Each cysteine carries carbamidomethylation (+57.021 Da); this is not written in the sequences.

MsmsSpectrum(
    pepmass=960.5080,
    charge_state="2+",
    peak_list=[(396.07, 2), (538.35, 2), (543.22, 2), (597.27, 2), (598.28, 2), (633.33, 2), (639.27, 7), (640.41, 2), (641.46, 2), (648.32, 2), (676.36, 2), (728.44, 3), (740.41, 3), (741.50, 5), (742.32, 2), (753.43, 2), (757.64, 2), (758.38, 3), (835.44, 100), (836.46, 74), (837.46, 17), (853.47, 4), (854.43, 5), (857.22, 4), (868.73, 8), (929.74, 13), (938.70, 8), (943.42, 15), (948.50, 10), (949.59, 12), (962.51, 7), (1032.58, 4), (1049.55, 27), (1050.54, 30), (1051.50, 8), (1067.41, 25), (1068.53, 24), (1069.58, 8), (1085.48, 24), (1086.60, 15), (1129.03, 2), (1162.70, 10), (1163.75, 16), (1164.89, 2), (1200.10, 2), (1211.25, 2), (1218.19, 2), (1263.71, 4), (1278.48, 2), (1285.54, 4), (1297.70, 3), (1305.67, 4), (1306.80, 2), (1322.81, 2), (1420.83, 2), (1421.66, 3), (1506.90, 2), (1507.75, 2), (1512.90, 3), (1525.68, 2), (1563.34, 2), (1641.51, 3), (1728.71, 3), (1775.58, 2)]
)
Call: LATQSNE[+14.0157]ITIPVTFESR [90%]
Mods: methylation on E7
Molecular formula: C84H138N22O29
Calculated monoisotopic mass: 1919.0000 Da
Error: +0.7 ppm
Matched intensity: 43%
Bond coverage: 8 of 16
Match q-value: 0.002
From protein: Heat shock protein beta-1 (HSPB1, P04792)
Residues: 172-188
Species: Homo sapiens
Observed mass: 1919.001 Da
Order taken from the database: L1-Q4, S5-N6, P11-V12, F14-R17
Assignments:
  538.35 y4
  597.27 b6-H2O
  598.28 b6-NH3
  639.27 y5
  640.41 y5 iso1
  740.41 b7-H2O
  758.38 b7
  835.44 y7
  853.47 b8-H2O
  854.43 b8-NH3
  948.50 y8
  1032.58 y9-NH3
  1049.55 y9
  1085.48 b10
  1086.60 b10 iso1
  1162.70 y10
  1263.71 b12-H2O
  1305.67 y11
  1306.80 y11 iso1
  1506.90 y13
  1507.75 y13 iso1
  1512.90 b14-NH3
  1728.71 b16-NH3

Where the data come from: The material is from Homo sapiens. Recorded for this sample: strain: MCF-7; material: cells; extract: immunoprecipitate, in-gel trypsin digest. The protein sample was treated with trypsin for digestion. Expect fragment mass errors of up to 0.5 m/z.